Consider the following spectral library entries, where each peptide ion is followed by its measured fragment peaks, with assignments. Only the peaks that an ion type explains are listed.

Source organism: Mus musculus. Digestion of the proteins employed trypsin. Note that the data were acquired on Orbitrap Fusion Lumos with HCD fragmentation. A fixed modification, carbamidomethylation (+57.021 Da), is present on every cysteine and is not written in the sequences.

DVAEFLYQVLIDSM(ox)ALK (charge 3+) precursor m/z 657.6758
101.071 11 Imm-Q
120.081 11 Imm-F
136.076 31 Imm-Y
187.108 100 a2
201.087 7 AE internal
215.103 38 b2
286.138 7 b3
292.128 9 YQ internal
348.156 11 AEF internal
415.181 6 b4
461.240 7 y4-NH3
562.256 6 b5
565.303 7 y5
675.335 19 b6
680.328 25 y6
729.412 9 y7-CH4SO
793.407 21 y7
842.496 9 y8-CH4SO
906.493 20 y8
1005.552 7 y9
Match confidence: confident, 99%